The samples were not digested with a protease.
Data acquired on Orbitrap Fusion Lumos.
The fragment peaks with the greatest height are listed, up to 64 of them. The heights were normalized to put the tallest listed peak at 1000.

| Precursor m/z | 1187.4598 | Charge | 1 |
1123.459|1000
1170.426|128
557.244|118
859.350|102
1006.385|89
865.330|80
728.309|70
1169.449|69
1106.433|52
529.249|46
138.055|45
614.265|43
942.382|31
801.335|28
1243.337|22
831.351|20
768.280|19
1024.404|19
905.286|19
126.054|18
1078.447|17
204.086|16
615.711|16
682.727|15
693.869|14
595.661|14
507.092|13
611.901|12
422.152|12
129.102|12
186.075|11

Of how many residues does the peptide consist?
10 residues long.

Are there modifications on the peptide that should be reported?
Yes. Mods: cyclisation to pyroglutamate on the N-terminus and oxidation on M9.

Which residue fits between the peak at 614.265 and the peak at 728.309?
The interval measures 114.044 and matches asparagine (N), residue mass 114.043.

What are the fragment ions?
529.249 [a5]; 557.244 [b5]; 614.265 [b6]; 728.309 [b7]; 768.280 [y6]; 801.335 [y7-CH4SO]; 831.351 [a8]; 859.350 [b8]; 865.330 [y7]; 942.382 [b9-CH4SO]; 1006.385 [b9]; 1123.459 [prec-CH4SO]; 1169.449 [prec-H2O]; 1170.426 [prec-NH3]

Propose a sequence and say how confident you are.
(-17.03)-QPNPHGNMM(+15.99)Y
Est. probability: 95%

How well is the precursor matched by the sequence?
Calculated m/z: 1187.4608; error: -0.9 ppm.